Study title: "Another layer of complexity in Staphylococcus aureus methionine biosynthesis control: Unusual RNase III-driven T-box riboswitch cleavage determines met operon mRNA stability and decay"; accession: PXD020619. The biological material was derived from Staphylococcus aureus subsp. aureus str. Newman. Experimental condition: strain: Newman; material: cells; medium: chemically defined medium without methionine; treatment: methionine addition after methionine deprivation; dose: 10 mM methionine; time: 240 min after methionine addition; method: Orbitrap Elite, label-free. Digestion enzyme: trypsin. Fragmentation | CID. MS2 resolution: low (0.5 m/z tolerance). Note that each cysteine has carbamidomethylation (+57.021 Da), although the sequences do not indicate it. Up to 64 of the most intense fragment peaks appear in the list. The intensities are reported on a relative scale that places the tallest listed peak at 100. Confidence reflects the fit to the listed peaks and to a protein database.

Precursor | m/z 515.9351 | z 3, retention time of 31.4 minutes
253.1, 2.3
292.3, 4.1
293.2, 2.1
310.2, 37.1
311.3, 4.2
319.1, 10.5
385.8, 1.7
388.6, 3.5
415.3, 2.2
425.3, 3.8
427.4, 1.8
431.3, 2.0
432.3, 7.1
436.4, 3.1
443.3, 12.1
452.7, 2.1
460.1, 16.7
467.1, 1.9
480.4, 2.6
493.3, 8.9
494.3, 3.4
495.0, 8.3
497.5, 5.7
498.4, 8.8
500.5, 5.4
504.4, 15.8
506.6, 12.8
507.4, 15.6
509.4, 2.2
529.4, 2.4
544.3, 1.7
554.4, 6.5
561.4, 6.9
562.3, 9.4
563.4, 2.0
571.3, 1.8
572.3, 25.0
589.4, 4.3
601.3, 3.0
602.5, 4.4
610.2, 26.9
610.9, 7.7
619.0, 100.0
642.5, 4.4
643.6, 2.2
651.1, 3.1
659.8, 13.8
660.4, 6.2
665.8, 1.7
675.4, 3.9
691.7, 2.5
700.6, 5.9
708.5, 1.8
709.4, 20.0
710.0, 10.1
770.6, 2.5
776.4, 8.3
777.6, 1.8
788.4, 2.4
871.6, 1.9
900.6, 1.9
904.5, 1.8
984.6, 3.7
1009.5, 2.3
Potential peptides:
#1 KVDGELQTIHDYK, probability 0.99
Chemical formula: C68H108N18O23
Calculated mass: 1544.7835 Da
Cleavages seen: 10 of 12
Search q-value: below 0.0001
Organism: Staphylococcus aureus
Marked peaks: y2 (310.2) | y3 (425.3) | b8++ (436.4) | y7++ (452.7) | b9++ (493.3) | y8++ (509.4) | b5 (529.4) | b10++ (561.4) | y4 (562.3) | y4 M+1 (563.4) | y10++ (602.5) | b11-H2O++ or b11-NH3++ (610.2) | b11++ (619.0) | b6 (642.5) | b6 M+1 (643.6) | y11++ (659.8) | y5 (675.4) | y12++ (709.4) | b7 (770.6) | y6 (776.4) | y6 M+1 (777.6) | y7 (904.5) | b9 (984.6)